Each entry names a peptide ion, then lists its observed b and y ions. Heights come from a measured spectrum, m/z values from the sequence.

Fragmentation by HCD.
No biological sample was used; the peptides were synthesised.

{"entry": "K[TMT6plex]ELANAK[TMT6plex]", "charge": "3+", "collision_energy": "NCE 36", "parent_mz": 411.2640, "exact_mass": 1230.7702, "mass_to_charge": [376.276, 428.758, 447.313, 487.308, 561.356, 600.392, 632.393, 671.429], "rel_int": [67, 4, 28, 100, 28, 40, 12, 10], "annotation": ["y1+", "b6++", "y2+", "b2+", "y3+", "b3+", "y4+", "b4+"]}

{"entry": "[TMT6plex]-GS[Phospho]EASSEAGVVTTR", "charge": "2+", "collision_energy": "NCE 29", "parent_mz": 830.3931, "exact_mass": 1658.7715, "mass_to_charge": [175.119, 276.167, 287.192, 377.214, 454.190, 476.283, 575.351, 583.233, 632.373, 654.270, 703.410, 741.302, 832.452, 919.484, 957.376, 1006.516, 1028.413, 1077.553, 1085.435, 1184.503, 1206.596, 1283.572, 1485.667], "rel_int": [89, 32, 67, 55, 72, 46, 11, 31, 39, 51, 100, 6, 24, 44, 20, 61, 19, 72, 21, 27, 92, 19, 5], "annotation": ["y1+", "y2+", "b1+", "y3+", "b2+", "y4+", "y5+", "b3+", "y6+", "b4+", "y7+", "b5+", "y8+", "y9+", "b7+", "y10+", "b8+", "y11+", "b9+", "b10+", "y12+", "b11+", "b13+"]}

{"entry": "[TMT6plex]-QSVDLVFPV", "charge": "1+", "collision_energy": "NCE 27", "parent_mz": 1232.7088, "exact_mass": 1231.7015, "mass_to_charge": [215.139, 358.229, 362.207, 445.261, 544.329, 659.356, 772.440, 871.509, 1018.577, 1115.630], "rel_int": [1, 5, 1, 3, 7, 31, 33, 96, 100, 2], "annotation": ["y2+", "b1+", "y3+", "b2+", "b3+", "b4+", "b5+", "b6+", "b7+", "b8+"]}

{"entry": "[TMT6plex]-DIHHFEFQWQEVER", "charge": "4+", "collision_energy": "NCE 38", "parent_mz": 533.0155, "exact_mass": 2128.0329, "mass_to_charge": [175.119, 298.174, 304.162, 336.842, 345.197, 366.703, 403.230, 440.237, 458.281, 490.577, 504.759, 532.273, 533.263, 578.293, 595.340, 642.322, 660.331, 732.399, 735.362, 846.410, 879.467, 1008.510], "rel_int": [30, 2, 13, 2, 15, 64, 28, 34, 14, 1, 100, 56, 19, 38, 52, 33, 21, 9, 1, 6, 2, 1], "annotation": ["y1+", "b3++", "y2+", "b6+++", "b1+", "b4++", "y3+", "b5++", "b2+", "b9+++", "b6++", "y4+", "b10+++", "b7++", "b3+", "b8++", "y5+", "b4+", "b9++", "y6+", "b5+", "b6+"]}

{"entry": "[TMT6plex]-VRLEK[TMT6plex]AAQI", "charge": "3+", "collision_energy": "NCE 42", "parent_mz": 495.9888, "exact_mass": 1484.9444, "mass_to_charge": [132.102, 243.174, 260.160, 329.239, 364.237, 485.340, 542.866, 578.384, 613.903, 677.932, 727.466, 759.493, 888.535, 1001.619], "rel_int": [70, 63, 30, 59, 81, 33, 41, 85, 100, 22, 70, 19, 22, 15], "annotation": ["y1+", "b2++", "y2+", "b1+", "b4++", "b2+", "b5++", "b6++", "b7++", "b8++", "b4+", "y5+", "y6+", "y7+"]}

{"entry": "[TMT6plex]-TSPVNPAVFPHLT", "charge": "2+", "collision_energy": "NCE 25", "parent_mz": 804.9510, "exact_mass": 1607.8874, "mass_to_charge": [370.208, 467.261, 614.330, 688.880, 728.414, 745.422, 896.504, 995.572, 1142.641], "rel_int": [18, 100, 36, 82, 27, 91, 18, 55, 73], "annotation": ["y3+", "y4+", "y5+", "b11++", "b5+", "b12++", "b7+", "b8+", "b9+"]}

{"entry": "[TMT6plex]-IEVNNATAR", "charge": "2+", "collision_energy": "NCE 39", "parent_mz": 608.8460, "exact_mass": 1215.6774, "mass_to_charge": [175.119, 246.156, 343.254, 347.204, 418.241, 472.297, 532.284, 571.365, 646.327, 685.408, 745.395, 799.451, 870.488, 874.438, 971.536], "rel_int": [100, 15, 51, 12, 14, 89, 10, 42, 19, 65, 48, 52, 37, 73, 18], "annotation": ["y1+", "y2+", "b1+", "y3+", "y4+", "b2+", "y5+", "b3+", "y6+", "b4+", "y7+", "b5+", "b6+", "y8+", "b7+"]}

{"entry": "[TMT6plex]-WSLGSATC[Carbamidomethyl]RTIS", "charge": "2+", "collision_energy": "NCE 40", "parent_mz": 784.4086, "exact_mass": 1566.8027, "mass_to_charge": [219.134, 416.250, 476.283, 503.282, 616.366, 624.821, 636.313, 673.387, 675.345, 731.887, 760.419, 808.398, 831.456, 895.430, 932.504, 952.452, 1065.536, 1092.535, 1152.568], "rel_int": [6, 100, 18, 85, 44, 54, 19, 45, 15, 10, 66, 16, 65, 12, 52, 41, 40, 7, 69], "annotation": ["y2+", "b1+", "y4+", "b2+", "b3+", "b9++", "y5+", "b4+", "b10++", "b11++", "b5+", "y7+", "b6+", "y8+", "b7+", "y9+", "y10+", "b8+", "y11+"]}